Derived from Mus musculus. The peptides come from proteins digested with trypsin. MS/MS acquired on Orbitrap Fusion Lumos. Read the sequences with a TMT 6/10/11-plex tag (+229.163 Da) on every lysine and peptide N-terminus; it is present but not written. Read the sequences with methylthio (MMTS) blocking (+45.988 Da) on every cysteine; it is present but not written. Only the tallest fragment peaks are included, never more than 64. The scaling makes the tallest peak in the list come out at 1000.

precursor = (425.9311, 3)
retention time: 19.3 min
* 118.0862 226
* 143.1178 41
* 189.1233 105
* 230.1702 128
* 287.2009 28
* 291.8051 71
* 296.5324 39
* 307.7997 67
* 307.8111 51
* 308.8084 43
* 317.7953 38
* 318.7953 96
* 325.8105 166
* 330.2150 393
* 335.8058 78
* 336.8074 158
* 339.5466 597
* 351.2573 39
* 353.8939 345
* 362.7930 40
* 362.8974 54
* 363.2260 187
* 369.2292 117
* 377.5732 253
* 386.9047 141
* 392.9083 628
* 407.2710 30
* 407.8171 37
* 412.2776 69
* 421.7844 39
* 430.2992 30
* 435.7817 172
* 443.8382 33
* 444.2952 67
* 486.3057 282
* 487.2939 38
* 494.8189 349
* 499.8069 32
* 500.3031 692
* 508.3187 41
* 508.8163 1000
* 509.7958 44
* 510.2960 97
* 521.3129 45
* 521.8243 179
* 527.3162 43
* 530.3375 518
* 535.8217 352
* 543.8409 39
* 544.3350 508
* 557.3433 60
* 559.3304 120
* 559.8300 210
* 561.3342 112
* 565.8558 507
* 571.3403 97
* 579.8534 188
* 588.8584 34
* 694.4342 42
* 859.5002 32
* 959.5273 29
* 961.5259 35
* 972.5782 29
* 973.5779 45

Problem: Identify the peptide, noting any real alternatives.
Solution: KRSGEAAV (prob. 95%)

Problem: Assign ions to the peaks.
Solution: y1+ = 118.0862 | y2+ = 189.1233 | tag ion = 230.1702 | b3-NH3++ = 407.2710 | b4-NH3++ = 435.7817 | b4++ = 444.2952 | b5-H2O++ = 499.8069 | b5-NH3++ = 500.3031 | b5++ = 508.8163 | b6-NH3++ = 535.8217 | b6++ = 544.3350 | b7-NH3++ = 571.3403 | b7++ = 579.8534

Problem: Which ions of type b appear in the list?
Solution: b4, b5, b6 and b7.